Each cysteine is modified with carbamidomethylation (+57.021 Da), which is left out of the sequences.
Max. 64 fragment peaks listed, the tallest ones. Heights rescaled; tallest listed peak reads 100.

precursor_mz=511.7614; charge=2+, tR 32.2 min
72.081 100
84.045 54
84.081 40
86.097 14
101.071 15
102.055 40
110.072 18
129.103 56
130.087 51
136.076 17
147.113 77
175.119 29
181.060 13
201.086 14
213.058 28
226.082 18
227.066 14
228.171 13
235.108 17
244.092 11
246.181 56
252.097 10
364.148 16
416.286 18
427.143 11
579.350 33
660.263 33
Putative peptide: QDAEYAVVK 0.99
Modifications: none
Calculated monoisotopic mass: 1021.5080 Da
Explained intensity: 86%
Bond coverage: 5 of 8
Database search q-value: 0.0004
Source protein: 50S ribosomal protein L10 (rplJ, A0ACD4B453)
Measured neutral mass: 1021.508 Da
Residues the ladder does not order: Q1-D2, A3-E4, A6-V7
Explained peaks:
  147.113 y1
  246.181 y2
  416.286 y4
  579.350 y5
  244.092 b2
  129.103 y1-18
  130.087 y1-17
  228.171 y2-18
  226.082 b2-18
  227.066 b2-17
  427.143 b4-17
  660.263 b6-18
  101.071 a1
  201.086 internal AE
  235.108 internal YA
  364.148 internal AEY
  72.081 immonium V
  84.045 immonium E-18
  84.081 immonium K-17
  102.055 immonium E
  136.076 immonium Y

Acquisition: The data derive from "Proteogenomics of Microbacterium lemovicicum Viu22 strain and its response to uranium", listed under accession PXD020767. The sample was prepared from Microbacterium sp. LEw-1055. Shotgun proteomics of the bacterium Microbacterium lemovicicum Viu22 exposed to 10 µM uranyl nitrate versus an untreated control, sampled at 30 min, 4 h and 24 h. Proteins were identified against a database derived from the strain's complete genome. Digestion protease: trypsin. The mass spectrometer used for acquisition was Q Exactive HF.